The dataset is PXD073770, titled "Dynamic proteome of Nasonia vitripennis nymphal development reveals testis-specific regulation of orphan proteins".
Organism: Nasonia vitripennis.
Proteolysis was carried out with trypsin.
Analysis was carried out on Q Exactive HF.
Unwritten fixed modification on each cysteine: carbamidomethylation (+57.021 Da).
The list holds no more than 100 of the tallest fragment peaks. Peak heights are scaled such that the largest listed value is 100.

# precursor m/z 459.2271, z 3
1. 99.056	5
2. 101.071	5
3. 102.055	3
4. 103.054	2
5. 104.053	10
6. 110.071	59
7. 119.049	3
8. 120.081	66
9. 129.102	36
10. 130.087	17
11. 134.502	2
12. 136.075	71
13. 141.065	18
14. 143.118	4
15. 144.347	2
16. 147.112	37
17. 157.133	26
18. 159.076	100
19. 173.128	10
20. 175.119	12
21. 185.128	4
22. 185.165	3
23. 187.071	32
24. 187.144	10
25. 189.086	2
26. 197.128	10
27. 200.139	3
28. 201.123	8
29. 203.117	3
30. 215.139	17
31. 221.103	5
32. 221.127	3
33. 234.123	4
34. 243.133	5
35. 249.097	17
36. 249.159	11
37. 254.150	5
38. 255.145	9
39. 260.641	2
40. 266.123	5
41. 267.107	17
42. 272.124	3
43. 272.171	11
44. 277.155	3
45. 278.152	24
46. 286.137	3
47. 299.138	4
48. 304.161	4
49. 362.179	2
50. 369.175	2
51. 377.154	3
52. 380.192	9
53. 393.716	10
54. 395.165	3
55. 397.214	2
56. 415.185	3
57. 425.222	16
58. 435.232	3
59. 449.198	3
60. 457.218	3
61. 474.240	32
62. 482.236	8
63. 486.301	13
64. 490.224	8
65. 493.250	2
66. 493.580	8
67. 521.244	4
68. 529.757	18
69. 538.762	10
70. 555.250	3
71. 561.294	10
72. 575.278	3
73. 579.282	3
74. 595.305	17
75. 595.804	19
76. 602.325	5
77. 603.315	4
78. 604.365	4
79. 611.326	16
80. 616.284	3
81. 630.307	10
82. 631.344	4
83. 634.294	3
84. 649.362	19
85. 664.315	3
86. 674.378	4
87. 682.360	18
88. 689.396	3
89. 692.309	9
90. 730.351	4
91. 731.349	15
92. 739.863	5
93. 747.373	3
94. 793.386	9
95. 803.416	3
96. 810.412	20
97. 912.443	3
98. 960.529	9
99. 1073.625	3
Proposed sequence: DAIEHQASVFMK
Assignment confidence: high
Modifications: none
Elemental formula: C60H94N16O19S
Calculated mass: 1374.6602 Da
Mass error: -0.5 ppm
Intensity explained: 61%
Bond coverage: 9 of 11
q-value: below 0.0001
Organism: Nasonia vitripennis
Measured neutral mass: 1374.659 Da
Annotated peaks: [(101.07, "immonium Q"), (102.06, "immonium E"), (104.05, "immonium M"), (110.07, "immonium H"), (120.08, "immonium F"), (129.10, "y(1)-H2O"), (130.09, "y(1)-NH3"), (147.11, "y(1)"), (157.13, "internal AI-CO"), (159.08, "a(2)"), (185.13, "internal AI"), (187.07, "b(2)"), (215.14, "internal IE-CO"), (243.13, "internal IE"), (249.10, "internal EH-H2O"), (266.12, "internal HQ"), (267.11, "internal EH"), (278.15, "y(2)"), (362.18, "internal IEH-H2O"), (377.15, "internal EHQ-H2O"), (380.19, "internal IEH"), (395.17, "internal EHQ"), (425.22, "y(3)"), (474.24, "y(8)++"), (529.76, "y(9)-H2O++"), (538.76, "y(9)++"), (595.31, "y(10)++"), (595.80, "y(10)++ M+1"), (611.33, "y(5)"), (682.36, "y(6)"), (793.39, "y(7)-NH3"), (810.41, "y(7)")]